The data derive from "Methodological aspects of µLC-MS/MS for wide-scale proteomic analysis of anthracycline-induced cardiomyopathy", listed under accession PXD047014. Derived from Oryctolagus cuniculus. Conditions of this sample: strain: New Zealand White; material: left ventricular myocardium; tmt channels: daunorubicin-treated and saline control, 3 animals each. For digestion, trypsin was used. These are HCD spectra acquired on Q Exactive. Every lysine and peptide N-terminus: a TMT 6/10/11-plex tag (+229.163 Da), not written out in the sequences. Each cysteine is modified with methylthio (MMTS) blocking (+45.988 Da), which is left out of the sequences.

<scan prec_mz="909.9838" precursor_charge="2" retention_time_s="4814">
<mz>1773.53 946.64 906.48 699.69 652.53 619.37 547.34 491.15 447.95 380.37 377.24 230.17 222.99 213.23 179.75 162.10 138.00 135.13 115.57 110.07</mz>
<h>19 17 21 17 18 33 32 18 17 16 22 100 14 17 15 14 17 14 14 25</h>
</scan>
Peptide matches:
#1 FIEYMPFDGNK - 0.90
Matched intensity: 45%
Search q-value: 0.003
Protein's organism: Oryctolagus cuniculus
Neutral mass: 1817.953 Da
Order taken from the database: I2-E3, Y4-M5, P6-D8, G9-K11
Fragment ions: {"y3": 547.34, "y6": 906.48, "b1": 377.24, "b3": 619.37, "tag ion": 230.17}